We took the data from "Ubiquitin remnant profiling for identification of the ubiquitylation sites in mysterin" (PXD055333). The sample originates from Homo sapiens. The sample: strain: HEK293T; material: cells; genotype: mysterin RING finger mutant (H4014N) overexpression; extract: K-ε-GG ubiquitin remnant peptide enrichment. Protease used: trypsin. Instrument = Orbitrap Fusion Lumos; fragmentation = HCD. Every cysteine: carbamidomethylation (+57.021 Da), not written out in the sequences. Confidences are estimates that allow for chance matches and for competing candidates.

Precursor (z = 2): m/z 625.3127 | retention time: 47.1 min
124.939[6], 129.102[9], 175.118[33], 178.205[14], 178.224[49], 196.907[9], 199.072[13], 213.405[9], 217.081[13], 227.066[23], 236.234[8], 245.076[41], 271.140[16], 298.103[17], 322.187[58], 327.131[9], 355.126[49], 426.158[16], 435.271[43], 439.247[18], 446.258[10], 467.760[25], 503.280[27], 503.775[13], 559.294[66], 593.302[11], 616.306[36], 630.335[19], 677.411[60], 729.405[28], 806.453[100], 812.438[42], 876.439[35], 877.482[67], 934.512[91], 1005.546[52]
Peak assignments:
175.118 y(1)
217.081 a(2)
227.066 b(2)-H2O
245.076 b(2)
298.103 b(3)-H2O
322.187 y(2)
355.126 b(4)-H2O
426.158 b(5)-H2O
435.271 y(3)
439.247 y(6)++
467.760 y(7)++
503.280 y(8)++
616.306 precursor-H2O++
677.411 y(4)
806.453 y(5)
877.482 y(6)
934.512 y(7)
1005.546 y(8)
Proposed peptide: EDAGAEK[+114.0429]IFR 99%
Modifications: a diglycine remnant of ubiquitin on K7
Chemical formula: C53H84N16O19
Theoretical neutral mass: 1248.6099 Da
Precursor mass error: +0.8 ppm
Matched intensity: 68%
Bonds covered: 8 of 9
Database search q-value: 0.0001
Protein: Protein unc-45 homolog A (UNC45A, Q9H3U1)
Position in protein: 184-193
Measured neutral mass: 1248.611 Da